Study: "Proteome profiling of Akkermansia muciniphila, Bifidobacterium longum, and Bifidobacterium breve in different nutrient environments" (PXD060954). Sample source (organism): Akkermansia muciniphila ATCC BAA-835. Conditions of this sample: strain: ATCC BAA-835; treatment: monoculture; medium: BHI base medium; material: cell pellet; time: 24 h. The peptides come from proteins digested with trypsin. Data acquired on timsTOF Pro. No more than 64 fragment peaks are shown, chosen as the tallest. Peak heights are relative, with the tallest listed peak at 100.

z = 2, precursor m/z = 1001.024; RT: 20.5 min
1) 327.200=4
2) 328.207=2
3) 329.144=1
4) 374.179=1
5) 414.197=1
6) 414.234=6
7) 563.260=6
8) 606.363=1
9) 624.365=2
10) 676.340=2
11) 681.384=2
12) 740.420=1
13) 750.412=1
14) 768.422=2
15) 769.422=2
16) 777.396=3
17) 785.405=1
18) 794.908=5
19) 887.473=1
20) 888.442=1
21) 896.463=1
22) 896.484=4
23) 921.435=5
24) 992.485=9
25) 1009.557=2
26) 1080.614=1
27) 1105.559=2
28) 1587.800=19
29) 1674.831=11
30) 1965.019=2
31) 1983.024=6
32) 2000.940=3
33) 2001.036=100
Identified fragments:
m/z 563.260: y4
m/z 676.340: y5 +I
m/z 777.396: y6 +T
m/z 921.435: y8 +GS
m/z 992.485: y9 +A
m/z 1105.559: y10 +I
m/z 1587.800: y16
m/z 1674.831: y17 +S
m/z 887.473: y18^2 +V
m/z 327.200: b3 +LNV
m/z 414.234: b4 +S
m/z 624.365: b6 +PL
m/z 681.384: b7 +G
m/z 768.422: b8 +S
m/z 896.484: b10 +GA
m/z 1009.557: b11 +I
m/z 1080.614: b12 +A
m/z 785.405: y16-18^2
m/z 606.363: b6-18
m/z 750.412: b8-18
m/z 740.420: a8
m/z 2001.036: prec
Peptide call: LNVSPLGSGAIAGSTIC[Carbamidomethyl]LDR
Confidence: 99%
Calculated monoisotopic mass: 2000.0361 Da
Explained intensity: 88%
Cleavages seen: 12 of 19
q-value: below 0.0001
Precursor neutral mass: 2000.033 Da